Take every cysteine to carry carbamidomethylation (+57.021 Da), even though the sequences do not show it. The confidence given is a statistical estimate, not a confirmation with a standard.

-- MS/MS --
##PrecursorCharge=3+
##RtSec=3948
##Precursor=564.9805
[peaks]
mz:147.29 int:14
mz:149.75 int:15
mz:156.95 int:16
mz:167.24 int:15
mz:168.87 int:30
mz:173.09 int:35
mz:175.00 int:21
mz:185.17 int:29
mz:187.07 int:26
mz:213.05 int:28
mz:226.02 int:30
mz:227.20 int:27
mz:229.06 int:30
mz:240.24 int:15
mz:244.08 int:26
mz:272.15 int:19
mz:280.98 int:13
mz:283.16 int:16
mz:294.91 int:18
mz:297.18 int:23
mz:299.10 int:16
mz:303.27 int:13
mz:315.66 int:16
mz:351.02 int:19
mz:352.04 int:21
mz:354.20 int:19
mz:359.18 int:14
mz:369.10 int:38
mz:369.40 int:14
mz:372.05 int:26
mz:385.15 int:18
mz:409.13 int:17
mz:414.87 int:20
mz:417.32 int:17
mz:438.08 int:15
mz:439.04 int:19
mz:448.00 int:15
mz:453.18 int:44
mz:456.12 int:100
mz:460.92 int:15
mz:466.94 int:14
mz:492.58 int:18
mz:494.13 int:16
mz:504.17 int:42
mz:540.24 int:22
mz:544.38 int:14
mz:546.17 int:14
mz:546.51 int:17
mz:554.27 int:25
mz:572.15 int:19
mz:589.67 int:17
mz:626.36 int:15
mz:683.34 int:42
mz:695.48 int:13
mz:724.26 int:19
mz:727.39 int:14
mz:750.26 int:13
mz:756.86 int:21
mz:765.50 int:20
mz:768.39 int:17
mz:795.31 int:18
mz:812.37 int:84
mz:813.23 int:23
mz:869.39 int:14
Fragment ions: 456.12 -> y4, 812.37 -> y7, 453.18 -> b5, 683.34 -> y6, 369.10 -> y3, 168.87 -> b2, 185.17 -> y3 2+, 813.23 -> y7 isotope, 175.00 -> y1, 272.15 -> y2, 795.31 -> y7-NH3, 768.39 -> b8
First choice: PAQGVITTLENISPPR
Conf.: 0.99
Lower-ranked matches: none close
PTMs: none; Formula: C74H125N21O24; Mass error: -0.6 ppm; Share of listed intensity explained: 32%; Backbone bonds with an ion: 9 of 15; Observed mass: 1691.920 Da; Residues whose order the peaks leave open: P1-A2, Q3-V5, I6-T8, N11-I12

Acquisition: Protease: trypsin. MS/MS fragmentation: HCD. Fragment m/z values are accurate only to about 0.5.